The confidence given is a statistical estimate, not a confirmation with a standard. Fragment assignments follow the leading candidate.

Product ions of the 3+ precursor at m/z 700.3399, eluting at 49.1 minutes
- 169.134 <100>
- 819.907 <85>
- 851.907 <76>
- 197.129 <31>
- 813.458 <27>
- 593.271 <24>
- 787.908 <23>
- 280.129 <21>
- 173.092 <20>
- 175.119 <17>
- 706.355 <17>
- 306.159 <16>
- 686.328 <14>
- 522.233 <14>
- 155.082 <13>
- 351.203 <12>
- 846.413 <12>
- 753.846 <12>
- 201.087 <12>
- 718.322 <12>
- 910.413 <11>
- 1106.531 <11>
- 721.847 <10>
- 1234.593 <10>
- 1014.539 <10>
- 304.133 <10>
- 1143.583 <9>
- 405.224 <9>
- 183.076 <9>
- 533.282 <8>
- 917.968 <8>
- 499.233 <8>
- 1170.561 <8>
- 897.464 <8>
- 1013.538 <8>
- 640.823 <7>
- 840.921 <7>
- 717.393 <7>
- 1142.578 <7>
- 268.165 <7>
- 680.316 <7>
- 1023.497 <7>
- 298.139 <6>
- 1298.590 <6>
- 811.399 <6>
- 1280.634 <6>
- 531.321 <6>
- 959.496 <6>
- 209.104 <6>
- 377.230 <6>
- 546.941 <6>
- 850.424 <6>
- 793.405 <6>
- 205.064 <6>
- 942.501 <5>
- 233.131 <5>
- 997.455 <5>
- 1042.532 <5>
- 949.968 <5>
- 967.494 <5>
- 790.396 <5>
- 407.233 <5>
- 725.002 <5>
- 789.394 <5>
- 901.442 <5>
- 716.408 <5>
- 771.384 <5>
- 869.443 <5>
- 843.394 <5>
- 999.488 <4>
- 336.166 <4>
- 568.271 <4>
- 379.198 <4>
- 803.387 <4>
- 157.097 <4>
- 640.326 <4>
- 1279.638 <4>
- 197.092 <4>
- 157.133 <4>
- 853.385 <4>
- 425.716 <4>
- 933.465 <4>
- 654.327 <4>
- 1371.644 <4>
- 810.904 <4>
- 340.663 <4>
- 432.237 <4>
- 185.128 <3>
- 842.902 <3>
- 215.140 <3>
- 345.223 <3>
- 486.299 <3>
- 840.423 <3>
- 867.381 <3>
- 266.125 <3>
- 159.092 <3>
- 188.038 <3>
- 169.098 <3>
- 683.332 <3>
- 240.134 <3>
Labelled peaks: 175.119 y1 +R, 306.159 y2 +M, 522.233 y4 +SE, 593.271 y5 +A, 706.355 y6 +I, 853.385 y7 +M[+15.9949], 910.413 y8 +G, 1023.497 y9 +L, 1298.590 y11 +QM[+15.9949], 718.322 y12^2 +H, 753.846 y13^2 +A, 803.387 y14^2 +V, 851.907 y15^2 +P, 901.442 y16^2 +V, 949.968 y17^2 +P, 201.087 b2 +EA, 298.139 b3 +P, 789.394 b15^2, 846.413 y8-64, 959.496 y9-64, 1106.531 y10-64, 1234.593 y11-64, 1371.644 y12-64, 686.328 y12-64^2, 721.847 y13-64^2, 771.384 y14-64^2, 819.907 y15-64^2, 842.902 y15-18^2, 843.394 y15-17^2, 869.443 y16-64^2, 917.968 y17-64^2, 183.076 b2-18, 280.129 b3-18, 379.198 b4-18, 173.092 a2, 268.165 int. APV, 405.224 int. PVAH, 533.282 int. PVAHQ, 680.316 int. PVAHQM[+15.9949]
Ranking: {"EAPVPVAHQM[+15.9949]LGM[+15.9949]IASEMR": "almost certain"}
Modified residues: oxidation on M10 and oxidation on M13; Elemental formula: C88H147N25O28S3; Theoretical neutral mass: 2098.0010 Da; Mass error: -1.5 ppm; Explained intensity: 51%; Bond coverage: 15 of 18; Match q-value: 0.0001; Measured neutral mass: 2097.998 Da; Stretches of unproven order: E1-A2, Q9-M10, S16-E17
Another precursor seems to contribute: VGM[+15.9949]LTDALHEAEPGQSVGIR/3 at m/z 699.35, with 157.097 b2, 304.133 b3, 345.223 y3, 531.321 y5, 716.408 y7, 813.458 y8, 942.501 y9, 1013.538 y10, 1142.578 y11, 1279.638 y12

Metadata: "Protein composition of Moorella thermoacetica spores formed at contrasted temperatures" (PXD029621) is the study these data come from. The material is from Moorella thermoacetica ATCC 39073. The sample: strain: ATCC 39073; material: spores; treatment: sporulation at 55 °C; medium: meat liver agar; extract: total spore protein extract. The protease here was trypsin. Instrument: Exactive Plus (fragmentation by HCD).